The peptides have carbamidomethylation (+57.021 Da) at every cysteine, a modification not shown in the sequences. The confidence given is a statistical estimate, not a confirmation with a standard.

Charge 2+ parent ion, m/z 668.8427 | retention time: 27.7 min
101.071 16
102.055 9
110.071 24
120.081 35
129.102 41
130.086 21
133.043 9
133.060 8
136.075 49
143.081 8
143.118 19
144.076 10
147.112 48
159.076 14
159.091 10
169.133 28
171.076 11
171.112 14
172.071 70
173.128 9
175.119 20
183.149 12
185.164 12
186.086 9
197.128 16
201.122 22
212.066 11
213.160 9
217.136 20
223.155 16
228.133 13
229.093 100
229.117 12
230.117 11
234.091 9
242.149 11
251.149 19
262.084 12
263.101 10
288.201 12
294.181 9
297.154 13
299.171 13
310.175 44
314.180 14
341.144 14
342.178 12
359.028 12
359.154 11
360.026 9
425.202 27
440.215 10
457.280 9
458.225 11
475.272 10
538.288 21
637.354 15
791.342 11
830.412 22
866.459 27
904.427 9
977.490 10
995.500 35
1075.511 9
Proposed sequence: NGGIETQVIDYK
How sure: 99%
Elemental formula: C58H93N15O21; Calculated monoisotopic mass: 1335.6670 Da; Precursor error: +2.8 ppm; Intensity explained: 60%; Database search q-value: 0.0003; Observed mass: 1335.671 Da; Order not shown by the fragments: N1-G2, T6-Q7
Fragment annotation:
mz,ion
229.093,b_3
172.071,b_2
136.075,imm. Y
147.112,y_1
310.175,y_2
129.102,y_1-H2O
995.500,y_8
425.202,y_3
866.459,y_7
201.122,int(ID-CO)
130.086,y_1-NH3
538.288,y_4
143.118,int(GI-CO)
101.071,imm. Q
637.354,y_5
314.180,a_4
341.144,int(ETQ-H2O)
171.112,int(GI)
228.133,int(QV)
229.117,int(ID)
342.178,b_4
185.164,int(VI-CO)
212.066,b_3-NH3
458.225,int(ETQV)
359.154,int(ETQ)
977.490,y_8-H2O
144.076,a_2
213.160,int(VI)
102.055,imm. E

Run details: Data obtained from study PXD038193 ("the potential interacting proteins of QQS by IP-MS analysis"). This one is from Arabidopsis thaliana. The protease used was trypsin. For these measurements the instrument was LTQ and fragmentation was done by HCD.